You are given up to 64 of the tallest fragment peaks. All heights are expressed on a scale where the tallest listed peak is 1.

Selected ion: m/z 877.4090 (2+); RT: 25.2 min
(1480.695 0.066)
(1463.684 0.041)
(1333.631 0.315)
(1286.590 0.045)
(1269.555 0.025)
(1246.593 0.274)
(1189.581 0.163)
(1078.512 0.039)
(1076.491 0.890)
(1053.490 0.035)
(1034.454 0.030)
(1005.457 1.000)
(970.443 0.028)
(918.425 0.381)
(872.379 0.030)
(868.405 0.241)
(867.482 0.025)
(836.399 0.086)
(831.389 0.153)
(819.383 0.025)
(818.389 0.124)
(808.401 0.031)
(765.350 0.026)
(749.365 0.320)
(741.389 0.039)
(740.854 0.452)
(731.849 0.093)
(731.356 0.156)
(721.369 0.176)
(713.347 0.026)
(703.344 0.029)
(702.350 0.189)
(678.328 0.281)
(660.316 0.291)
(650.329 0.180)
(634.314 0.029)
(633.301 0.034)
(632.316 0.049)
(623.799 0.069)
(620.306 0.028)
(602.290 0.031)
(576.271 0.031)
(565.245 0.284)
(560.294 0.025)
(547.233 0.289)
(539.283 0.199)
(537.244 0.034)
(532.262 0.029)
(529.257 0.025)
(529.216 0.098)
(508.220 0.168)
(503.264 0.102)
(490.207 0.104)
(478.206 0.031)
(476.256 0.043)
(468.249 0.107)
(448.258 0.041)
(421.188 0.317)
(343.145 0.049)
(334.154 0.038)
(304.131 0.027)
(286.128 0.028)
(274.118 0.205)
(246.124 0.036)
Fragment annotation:
- 246.124: a2
- 274.118: b2
- 334.154: WF internal
- 421.188: b3
- 468.249: y4
- 490.207: b4-18
- 508.220: b4
- 537.244: a5
- 539.283: y5
- 547.233: b5-18
- 565.245: b5
- 623.799: y12^2
- 650.329: a6
- 660.316: b6-18
- 678.328: b6
- 702.350: y6
- 721.369: a7
- 731.356: b7-18
- 731.849: y14-18^2
- 740.854: y14^2
- 749.365: b7
- 808.401: a8
- 818.389: b8-18
- 831.389: y7
- 836.399: b8
- 868.405: parent-18^2
- 918.425: y8
- 1005.457: y9
- 1034.454: b10-18
- 1076.491: y10
- 1189.581: y11
- 1246.593: y12
- 1286.590: b12
- 1333.631: y13
- 1463.684: y14-17
- 1480.695: y14
Possible sequences:
- SWFSGLASSEYASSFK	near certain
Modifications: none
Molecular formula: C81H112N18O26
Share of listed intensity explained: 88%
Backbone bonds with an ion: 11 of 15
Order not shown by the fragments: S1-W2, S13-K16

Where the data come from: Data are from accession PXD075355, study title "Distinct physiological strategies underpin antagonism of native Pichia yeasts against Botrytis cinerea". Species in the dataset: Pichia kudriavzevii and Pichia kluyveri. The study examines the physiological strategies by which native Pichia yeasts antagonise the grey mould fungus Botrytis cinerea. Proteomes of Pichia kluyveri and Pichia kudriavzevii grown in mono-culture were profiled by label-free proteomics; only one run per species is deposited here. Tryptic peptides (200 ng) separated on nanoElute C18 column with 20-min gradient; timsTOF Pro 2, DDA-PASEF, m/z 100–1700, label-free; identification with PEAKS. Sample conditions: material: cells from culture; treatment: mono-culture. Digestion enzyme: trypsin. The instrument used was timsTOF Pro.